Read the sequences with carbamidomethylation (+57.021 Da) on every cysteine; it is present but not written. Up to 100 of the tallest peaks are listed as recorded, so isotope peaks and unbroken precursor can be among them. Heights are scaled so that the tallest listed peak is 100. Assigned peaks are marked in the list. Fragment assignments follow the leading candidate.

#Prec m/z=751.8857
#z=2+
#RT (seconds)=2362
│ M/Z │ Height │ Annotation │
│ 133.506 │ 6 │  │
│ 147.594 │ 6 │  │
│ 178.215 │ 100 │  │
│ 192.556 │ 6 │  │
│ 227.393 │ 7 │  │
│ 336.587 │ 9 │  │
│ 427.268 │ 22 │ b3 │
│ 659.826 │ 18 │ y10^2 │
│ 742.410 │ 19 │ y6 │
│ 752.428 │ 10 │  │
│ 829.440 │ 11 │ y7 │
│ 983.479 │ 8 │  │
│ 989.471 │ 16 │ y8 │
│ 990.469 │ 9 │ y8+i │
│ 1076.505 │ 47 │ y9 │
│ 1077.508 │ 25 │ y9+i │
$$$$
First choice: ALK[GG]SCSPELQQK, 90%
Theoretical neutral mass: 1501.7559 Da; Bonds covered: 5 of 11; Protein: Carbonyl reductase [NADPH] 1 (CBR1, P16152); Organism: Homo sapiens; Neutral mass: 1501.757 Da; Order not fixed by the main ion series: A1-L2, P7-K12

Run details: The sample was sourced from Homo sapiens. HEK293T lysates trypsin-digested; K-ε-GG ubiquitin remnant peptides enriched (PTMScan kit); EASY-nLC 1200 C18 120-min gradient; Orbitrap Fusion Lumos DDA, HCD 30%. Conditions of this sample: strain: HEK293T; material: cells; genotype: mysterin RING finger mutant (H4014N) overexpression; extract: K-ε-GG ubiquitin remnant peptide enrichment. Digested with trypsin. Mass spectrometer: Orbitrap Fusion Lumos. Fragmentation method: HCD.